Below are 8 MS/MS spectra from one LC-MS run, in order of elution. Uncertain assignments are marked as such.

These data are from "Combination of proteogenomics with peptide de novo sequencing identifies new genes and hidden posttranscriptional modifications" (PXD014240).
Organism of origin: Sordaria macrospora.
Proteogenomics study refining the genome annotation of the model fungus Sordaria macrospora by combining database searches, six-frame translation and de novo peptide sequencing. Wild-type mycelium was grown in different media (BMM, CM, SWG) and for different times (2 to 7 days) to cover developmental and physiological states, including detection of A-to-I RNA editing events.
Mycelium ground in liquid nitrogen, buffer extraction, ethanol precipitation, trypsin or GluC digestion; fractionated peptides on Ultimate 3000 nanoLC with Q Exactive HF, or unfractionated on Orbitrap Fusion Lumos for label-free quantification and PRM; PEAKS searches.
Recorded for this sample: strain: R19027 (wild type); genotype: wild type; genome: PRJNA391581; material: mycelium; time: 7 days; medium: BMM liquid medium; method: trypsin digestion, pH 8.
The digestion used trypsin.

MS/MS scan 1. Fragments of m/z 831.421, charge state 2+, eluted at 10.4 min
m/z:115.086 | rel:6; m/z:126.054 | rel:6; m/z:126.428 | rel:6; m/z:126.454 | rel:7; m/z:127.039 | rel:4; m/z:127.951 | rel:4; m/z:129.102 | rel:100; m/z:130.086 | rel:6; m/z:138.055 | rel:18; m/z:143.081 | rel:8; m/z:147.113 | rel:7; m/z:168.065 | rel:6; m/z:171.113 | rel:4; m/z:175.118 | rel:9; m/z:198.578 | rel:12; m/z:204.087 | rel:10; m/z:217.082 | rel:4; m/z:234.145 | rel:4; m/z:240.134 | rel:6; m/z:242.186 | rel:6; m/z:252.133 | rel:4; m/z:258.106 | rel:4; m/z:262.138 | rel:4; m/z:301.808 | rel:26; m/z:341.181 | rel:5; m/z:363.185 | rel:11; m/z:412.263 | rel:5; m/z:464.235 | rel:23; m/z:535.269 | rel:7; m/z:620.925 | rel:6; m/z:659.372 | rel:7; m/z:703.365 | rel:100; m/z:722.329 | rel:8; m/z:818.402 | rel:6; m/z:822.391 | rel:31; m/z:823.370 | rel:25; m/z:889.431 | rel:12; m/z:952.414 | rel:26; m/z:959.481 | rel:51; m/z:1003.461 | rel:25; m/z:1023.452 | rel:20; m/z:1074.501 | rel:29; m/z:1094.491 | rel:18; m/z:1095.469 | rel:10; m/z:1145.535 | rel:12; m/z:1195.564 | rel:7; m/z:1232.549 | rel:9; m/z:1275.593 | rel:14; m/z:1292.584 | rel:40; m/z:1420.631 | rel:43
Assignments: no assignments
Leading candidate: no confident match

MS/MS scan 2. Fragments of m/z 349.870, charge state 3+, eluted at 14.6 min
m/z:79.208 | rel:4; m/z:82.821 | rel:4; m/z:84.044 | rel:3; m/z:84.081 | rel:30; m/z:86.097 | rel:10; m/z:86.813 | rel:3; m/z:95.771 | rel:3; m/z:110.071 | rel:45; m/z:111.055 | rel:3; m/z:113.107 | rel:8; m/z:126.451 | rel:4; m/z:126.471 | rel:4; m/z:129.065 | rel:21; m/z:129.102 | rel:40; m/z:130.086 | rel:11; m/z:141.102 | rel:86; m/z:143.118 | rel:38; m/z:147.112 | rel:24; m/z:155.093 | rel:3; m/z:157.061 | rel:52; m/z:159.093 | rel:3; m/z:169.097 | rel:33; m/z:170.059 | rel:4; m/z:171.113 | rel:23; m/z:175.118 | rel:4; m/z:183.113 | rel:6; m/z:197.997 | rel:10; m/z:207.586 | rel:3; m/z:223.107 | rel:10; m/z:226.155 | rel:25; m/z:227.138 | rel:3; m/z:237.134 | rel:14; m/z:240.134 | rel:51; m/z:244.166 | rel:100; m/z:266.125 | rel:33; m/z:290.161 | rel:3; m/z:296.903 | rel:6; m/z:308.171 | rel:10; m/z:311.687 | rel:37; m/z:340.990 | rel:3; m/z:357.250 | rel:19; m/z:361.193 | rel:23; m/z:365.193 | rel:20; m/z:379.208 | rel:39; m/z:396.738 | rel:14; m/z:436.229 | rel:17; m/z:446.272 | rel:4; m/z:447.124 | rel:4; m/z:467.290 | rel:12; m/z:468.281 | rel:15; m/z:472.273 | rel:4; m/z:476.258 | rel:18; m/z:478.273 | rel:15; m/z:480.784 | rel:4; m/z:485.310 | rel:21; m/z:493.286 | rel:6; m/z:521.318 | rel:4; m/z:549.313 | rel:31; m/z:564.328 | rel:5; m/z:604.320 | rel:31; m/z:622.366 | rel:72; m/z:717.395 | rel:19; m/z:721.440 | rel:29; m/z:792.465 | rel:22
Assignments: no assignments
Leading candidate: no peptide assigned

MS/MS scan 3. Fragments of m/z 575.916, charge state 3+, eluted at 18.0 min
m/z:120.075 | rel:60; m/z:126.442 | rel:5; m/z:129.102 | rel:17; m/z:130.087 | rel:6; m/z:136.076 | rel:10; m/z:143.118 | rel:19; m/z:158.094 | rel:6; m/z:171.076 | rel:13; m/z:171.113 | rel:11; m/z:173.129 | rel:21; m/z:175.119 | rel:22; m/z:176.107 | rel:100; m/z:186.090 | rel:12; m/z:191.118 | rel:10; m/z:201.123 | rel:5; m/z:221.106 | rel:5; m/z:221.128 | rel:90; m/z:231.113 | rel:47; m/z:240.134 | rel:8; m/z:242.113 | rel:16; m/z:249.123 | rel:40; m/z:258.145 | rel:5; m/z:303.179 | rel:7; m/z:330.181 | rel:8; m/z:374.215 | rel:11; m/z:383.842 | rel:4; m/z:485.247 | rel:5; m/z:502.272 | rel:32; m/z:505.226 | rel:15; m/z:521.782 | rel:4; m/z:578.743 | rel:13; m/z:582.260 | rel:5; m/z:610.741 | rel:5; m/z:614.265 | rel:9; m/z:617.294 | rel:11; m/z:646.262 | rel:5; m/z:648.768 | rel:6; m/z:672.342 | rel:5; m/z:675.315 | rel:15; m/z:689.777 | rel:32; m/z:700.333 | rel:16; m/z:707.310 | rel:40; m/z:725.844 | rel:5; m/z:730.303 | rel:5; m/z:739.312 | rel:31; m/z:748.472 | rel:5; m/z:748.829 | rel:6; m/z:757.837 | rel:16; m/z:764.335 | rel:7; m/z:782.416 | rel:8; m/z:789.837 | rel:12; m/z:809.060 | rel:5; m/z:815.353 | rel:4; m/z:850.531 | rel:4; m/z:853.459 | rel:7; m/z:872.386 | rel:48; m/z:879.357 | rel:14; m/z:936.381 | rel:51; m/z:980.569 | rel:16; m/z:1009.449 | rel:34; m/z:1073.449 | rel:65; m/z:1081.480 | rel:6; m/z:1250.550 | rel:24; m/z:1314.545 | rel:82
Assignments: no assignments
Leading candidate: unidentified

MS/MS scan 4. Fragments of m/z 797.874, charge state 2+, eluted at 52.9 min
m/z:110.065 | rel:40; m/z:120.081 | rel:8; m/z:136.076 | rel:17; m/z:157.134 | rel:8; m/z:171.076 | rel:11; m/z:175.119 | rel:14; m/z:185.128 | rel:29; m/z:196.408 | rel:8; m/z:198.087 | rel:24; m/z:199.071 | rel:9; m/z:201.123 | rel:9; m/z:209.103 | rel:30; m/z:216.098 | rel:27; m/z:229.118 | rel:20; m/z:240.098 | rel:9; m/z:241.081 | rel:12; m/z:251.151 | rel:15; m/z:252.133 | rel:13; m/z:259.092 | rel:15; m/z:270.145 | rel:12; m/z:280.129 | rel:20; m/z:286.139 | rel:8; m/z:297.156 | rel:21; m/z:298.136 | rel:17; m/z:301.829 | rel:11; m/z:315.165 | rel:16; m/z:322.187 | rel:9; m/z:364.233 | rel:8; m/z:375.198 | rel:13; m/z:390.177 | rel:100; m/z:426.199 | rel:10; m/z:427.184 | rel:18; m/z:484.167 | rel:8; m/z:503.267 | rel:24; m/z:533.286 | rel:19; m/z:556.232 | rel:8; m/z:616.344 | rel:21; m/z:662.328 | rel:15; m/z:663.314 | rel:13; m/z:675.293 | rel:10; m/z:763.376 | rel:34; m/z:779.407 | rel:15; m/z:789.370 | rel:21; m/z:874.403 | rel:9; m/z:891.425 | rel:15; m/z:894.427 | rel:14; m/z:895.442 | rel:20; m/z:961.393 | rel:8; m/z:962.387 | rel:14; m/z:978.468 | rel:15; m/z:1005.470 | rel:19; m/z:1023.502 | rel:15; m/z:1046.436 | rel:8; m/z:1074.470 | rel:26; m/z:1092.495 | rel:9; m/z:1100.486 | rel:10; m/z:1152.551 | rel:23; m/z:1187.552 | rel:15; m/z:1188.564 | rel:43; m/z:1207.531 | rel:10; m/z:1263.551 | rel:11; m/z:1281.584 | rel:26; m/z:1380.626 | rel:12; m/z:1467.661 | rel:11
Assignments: no assignments
Leading candidate: not identified

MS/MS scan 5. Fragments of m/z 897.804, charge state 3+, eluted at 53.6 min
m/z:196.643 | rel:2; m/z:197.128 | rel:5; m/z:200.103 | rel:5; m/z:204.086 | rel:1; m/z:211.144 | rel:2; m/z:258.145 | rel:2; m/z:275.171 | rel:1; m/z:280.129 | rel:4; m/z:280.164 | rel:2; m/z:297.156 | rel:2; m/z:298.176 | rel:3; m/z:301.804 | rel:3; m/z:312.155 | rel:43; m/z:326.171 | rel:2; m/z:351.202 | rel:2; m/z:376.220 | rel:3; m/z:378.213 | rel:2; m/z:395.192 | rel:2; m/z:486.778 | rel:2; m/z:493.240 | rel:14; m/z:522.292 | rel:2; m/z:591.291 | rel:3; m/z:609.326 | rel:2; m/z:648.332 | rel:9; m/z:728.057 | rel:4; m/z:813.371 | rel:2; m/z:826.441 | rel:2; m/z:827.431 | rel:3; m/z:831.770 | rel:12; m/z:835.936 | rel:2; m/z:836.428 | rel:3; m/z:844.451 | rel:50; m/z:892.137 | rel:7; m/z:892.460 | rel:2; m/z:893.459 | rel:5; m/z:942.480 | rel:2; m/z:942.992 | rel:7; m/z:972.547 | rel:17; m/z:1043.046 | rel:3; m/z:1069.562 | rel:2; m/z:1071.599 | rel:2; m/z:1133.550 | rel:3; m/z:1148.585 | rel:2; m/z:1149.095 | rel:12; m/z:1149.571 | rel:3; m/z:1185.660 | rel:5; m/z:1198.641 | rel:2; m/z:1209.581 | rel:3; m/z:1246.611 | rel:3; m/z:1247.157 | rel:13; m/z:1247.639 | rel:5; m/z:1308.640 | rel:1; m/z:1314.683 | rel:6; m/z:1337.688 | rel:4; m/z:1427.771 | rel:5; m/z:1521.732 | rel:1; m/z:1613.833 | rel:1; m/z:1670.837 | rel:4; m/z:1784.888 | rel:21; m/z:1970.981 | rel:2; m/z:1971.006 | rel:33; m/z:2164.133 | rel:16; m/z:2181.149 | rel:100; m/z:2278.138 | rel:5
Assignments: no assignments
Leading candidate: unassigned

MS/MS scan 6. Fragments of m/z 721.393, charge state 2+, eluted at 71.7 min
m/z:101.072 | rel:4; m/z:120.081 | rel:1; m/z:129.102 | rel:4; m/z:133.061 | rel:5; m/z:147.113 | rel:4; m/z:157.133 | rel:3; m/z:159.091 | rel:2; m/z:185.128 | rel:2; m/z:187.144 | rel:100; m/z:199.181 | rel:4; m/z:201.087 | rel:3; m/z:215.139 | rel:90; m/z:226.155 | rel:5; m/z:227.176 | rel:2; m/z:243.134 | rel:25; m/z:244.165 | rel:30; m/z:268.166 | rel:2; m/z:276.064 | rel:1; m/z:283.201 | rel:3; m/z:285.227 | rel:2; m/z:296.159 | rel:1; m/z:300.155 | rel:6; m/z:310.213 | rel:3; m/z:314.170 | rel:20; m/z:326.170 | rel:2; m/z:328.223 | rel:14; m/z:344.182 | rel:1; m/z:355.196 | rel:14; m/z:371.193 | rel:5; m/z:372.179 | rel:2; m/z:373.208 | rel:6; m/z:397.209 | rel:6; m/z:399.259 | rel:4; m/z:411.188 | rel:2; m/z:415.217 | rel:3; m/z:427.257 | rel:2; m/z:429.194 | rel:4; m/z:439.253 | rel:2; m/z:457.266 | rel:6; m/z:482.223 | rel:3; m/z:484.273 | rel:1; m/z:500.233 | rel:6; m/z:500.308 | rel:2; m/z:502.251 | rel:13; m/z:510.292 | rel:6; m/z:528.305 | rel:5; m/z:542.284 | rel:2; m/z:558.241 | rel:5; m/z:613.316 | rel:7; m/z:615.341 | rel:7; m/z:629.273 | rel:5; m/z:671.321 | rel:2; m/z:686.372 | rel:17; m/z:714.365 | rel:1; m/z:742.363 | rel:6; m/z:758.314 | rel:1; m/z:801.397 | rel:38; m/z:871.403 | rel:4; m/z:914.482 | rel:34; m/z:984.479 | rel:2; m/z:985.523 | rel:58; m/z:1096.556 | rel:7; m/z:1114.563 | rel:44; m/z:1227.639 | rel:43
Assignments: no assignments
Leading candidate: no confident match

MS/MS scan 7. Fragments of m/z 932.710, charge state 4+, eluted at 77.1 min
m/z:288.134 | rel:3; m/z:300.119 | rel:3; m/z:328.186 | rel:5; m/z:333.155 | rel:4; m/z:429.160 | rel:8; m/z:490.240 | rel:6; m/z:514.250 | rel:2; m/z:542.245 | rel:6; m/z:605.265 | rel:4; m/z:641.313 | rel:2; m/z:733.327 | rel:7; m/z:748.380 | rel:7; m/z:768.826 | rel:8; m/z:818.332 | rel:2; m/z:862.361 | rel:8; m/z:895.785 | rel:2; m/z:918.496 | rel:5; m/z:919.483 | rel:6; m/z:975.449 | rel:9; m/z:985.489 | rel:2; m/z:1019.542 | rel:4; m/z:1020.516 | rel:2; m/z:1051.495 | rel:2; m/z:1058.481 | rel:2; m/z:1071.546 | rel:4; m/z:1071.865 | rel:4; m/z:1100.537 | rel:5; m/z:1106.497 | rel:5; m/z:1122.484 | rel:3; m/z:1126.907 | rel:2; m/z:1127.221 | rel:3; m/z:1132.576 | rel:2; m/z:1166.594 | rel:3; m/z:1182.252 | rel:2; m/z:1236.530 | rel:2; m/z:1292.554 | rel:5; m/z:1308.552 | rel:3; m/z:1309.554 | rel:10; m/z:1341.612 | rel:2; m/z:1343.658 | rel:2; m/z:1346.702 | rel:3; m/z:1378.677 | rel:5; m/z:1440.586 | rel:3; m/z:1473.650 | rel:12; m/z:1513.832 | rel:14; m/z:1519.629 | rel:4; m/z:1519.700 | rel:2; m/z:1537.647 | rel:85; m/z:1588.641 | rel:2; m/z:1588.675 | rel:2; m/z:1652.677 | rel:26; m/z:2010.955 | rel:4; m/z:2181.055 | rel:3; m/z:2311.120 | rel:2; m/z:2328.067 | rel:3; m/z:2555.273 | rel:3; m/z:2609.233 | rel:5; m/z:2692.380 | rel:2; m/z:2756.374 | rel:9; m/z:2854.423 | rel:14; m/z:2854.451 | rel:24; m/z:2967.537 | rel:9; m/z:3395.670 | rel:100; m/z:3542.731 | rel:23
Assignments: no assignments
Leading candidate: no peptide assigned
Some peaks fit a peptide that may have been co-isolated: IVDPM(ox)GEMLEQDWER, charge 2, m/z 932.42; its peaks: b3 328.186, y3 490.240, y4 605.265, y5 733.327, y7 975.449, y8 1106.497, y10 1292.554

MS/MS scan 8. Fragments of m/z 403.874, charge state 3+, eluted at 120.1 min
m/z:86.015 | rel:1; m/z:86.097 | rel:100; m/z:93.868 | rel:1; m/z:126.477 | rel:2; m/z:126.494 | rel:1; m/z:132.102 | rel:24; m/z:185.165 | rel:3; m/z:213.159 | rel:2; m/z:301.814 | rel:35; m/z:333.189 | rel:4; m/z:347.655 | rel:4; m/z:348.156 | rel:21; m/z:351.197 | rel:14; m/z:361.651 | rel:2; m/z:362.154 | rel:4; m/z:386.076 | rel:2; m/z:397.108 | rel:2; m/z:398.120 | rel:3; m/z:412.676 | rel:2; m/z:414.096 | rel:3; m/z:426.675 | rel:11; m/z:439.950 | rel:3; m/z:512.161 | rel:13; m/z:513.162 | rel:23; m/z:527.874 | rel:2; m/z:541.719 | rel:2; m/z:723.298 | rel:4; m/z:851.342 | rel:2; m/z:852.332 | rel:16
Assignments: no assignments
Leading candidate: unknown